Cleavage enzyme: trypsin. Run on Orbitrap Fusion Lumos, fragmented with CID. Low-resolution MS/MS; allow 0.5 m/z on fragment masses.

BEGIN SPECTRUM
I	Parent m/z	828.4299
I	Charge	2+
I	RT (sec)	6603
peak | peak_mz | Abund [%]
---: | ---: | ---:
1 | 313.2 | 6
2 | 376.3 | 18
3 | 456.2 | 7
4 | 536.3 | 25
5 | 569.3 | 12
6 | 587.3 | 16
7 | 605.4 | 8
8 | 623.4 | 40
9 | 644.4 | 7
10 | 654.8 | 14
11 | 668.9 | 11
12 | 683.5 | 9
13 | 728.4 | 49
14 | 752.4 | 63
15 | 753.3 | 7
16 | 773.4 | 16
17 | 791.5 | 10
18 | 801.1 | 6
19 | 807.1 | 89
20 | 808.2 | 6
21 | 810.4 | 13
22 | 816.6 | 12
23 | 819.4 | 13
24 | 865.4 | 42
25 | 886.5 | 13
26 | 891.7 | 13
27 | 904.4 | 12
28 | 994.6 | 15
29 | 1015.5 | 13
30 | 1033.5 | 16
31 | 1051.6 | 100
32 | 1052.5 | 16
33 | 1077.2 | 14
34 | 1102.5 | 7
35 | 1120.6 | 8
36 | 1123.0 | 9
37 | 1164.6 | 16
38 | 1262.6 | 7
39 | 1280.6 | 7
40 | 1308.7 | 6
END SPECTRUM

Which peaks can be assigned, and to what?
- 376.3: y1
- 536.3: y2
- 623.4: y3
- 752.4: y4
- 865.4: y5
- 994.6: y6
- 1051.6: y7
- 1164.6: y8
- 1308.7: y10
- 654.8: y10^2+
- 728.4: y11^2+
- 791.5: b8
- 904.4: b9
- 1033.5: b10
- 1120.6: b11
- 1280.6: b12
- 587.3: b6-H2O
- 644.4: b7-H2O
- 773.4: b8-H2O
- 886.5: b9-H2O
- 1015.5: b10-H2O
- 1102.5: b11-H2O
- 1262.6: b12-H2O
- 819.4: parent-H2O^2+
- 753.3: y4 13C
- 1052.5: y7 13C

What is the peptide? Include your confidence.
SLFGSIGEIESC[+57.0215]K[+229.1629]
Probability correct: 0.99
Not ruled out: none

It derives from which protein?
ELAV-like protein 4 (ELAVL4, P26378), residues 69 to 81; it is shared, with other genes numbering 1.

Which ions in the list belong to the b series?
b8, b9, b10, b11 and b12.

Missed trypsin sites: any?
No, none.

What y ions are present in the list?
y1, y2, y3, y4, y5, y6, y7, y8, y10 and y11.